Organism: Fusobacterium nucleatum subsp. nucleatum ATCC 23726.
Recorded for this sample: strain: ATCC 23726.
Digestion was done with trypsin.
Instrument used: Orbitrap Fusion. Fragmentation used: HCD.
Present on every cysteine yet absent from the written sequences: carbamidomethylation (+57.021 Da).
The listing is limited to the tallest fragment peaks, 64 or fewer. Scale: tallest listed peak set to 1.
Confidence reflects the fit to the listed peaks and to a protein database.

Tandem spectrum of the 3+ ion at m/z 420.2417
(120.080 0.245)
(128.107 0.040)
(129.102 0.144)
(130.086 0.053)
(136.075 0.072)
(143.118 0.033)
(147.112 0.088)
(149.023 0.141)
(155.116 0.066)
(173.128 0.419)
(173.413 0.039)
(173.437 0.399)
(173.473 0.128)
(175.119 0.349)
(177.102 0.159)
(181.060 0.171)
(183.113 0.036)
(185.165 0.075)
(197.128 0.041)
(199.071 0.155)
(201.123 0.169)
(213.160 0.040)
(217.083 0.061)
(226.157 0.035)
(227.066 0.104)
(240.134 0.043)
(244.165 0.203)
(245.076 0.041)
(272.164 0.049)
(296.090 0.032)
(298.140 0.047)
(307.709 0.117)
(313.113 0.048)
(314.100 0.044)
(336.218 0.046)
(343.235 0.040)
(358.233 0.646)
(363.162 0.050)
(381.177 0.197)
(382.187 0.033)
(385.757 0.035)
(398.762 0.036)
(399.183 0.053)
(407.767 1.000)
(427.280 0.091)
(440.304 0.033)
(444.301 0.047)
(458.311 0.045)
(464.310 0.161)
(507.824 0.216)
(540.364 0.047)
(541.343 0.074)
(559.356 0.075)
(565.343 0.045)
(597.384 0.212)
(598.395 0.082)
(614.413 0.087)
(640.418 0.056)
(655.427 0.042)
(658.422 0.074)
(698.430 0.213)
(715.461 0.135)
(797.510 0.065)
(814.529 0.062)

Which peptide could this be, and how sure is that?
EDSIVTGIIRR - very strong

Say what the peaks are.
| m/z | ion |
|---|---|
| 175.119 | y1+ |
| 444.301 | y3+ |
| 614.413 | y5+ |
| 307.709 | y5++ |
| 715.461 | y6+ |
| 358.233 | y6++ |
| 814.529 | y7+ |
| 407.767 | y7++ |
| 464.310 | y8++ |
| 507.824 | y9++ |
| 565.343 | y10++ |
| 245.076 | b2+ |
| 427.280 | y3-NH3+ |
| 540.364 | y4-NH3+ |
| 597.384 | y5-NH3+ |
| 698.430 | y6-NH3+ |
| 797.510 | y7-NH3+ |
| 398.762 | y7-H2O++ |
| 227.066 | b2-H2O+ |
| 314.100 | b3-H2O+ |
| 217.083 | a2+ |
| 173.128 | internal SI-CO |
| 183.113 | internal SI-H2O |
| 185.165 | internal IV-CO |
| 201.123 | internal SI |
| 213.160 | internal IV |